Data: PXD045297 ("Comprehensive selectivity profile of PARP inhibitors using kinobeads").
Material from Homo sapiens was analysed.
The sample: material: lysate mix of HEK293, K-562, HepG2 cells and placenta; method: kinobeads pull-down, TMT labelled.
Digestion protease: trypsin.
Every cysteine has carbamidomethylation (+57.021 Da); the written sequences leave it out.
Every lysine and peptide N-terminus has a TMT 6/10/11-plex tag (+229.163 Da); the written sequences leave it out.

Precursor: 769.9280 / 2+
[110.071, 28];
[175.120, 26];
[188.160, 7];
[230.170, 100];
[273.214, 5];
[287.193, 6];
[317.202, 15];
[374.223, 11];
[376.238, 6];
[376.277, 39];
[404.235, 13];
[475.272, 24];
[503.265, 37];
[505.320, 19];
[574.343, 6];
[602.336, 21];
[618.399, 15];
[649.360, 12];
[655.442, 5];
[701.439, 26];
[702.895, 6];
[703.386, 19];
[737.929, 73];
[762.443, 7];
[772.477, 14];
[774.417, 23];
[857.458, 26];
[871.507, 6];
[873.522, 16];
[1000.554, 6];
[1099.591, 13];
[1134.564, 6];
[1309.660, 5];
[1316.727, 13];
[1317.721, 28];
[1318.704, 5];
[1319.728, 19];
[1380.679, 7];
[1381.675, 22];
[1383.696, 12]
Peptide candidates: {"GSEVTAM(ox)LEK": "99%"}
PTMs: oxidation on M7
Formula: C60[13C]8H117N13[15N]2O22S
Calculated mass: 1537.8427 Da
Error: -0.8 ppm
Bond coverage: 9 of 9
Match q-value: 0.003
Protein: Tyrosine-protein kinase SYK (SYK, P43405)
Location: 578-587
Protein's organism: Homo sapiens
Observed mass: 1537.841 Da
Residues the ladder does not order: none
Peak identities: 230.170 tag ion; 737.929 precursor-CH4SO++; 376.277 y1+; 503.265 b3+; 701.439 y4-CH4SO+; 857.458 b7-CH4SO+; 475.272 a3+; 774.417 b6+; 602.336 b4+; 505.320 y2+; 703.386 b5+; 873.522 y6-CH4SO+; 618.399 y3+; 772.477 y5-CH4SO+; 1099.591 b9-CH4SO+; 374.223 b2+; 574.343 a4+; 287.193 b1+